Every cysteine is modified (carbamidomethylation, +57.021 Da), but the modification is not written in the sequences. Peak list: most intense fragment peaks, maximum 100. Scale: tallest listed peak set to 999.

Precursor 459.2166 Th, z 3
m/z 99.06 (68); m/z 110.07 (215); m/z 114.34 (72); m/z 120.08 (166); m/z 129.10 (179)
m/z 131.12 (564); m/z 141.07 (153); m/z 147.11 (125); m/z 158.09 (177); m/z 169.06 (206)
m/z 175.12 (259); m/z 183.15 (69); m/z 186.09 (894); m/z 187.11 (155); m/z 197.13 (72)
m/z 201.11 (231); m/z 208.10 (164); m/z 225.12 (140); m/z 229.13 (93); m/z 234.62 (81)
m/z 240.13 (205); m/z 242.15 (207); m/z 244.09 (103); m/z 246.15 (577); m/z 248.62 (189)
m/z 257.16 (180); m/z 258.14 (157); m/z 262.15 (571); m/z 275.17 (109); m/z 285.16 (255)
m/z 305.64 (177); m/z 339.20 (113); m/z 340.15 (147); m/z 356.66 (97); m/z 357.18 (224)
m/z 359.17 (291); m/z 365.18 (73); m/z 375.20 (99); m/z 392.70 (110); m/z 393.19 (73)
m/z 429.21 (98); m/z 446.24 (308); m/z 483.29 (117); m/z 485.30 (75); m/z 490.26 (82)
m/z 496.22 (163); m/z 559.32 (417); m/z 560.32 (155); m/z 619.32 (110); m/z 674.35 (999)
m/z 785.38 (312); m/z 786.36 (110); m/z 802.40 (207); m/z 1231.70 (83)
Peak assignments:
y2: 262.15
b3: 359.17
y1: 175.12
imm. H: 110.07
b4++: 248.62
y1-NH3: 158.09
b5++: 305.64
imm. F: 120.08
b4: 496.22
y4: 490.26
Ranked matches:
* RSDHNFELDSR: 99%
Elemental formula: C56H86N20O21
Calculated mass: 1374.6276 Da
Precursor mass error: +0.2 ppm
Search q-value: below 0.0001
Observed mass: 1374.628 Da
Residues the ladder does not order: R1-D3, F6-E7, L8-D9
Another precursor seems to contribute: LQDLAEAR, charge 2, m/z 458.25; its peaks: y2 246.15, b3 357.18, y3 375.20, y4 446.24, y6 674.35

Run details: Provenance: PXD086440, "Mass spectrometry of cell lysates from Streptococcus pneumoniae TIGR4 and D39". Species listed for the study: Streptococcus pneumoniae TIGR4 and Streptococcus pneumoniae D39. The proteins were cleaved with trypsin. The mass spectrometer used for acquisition was Q Exactive HF.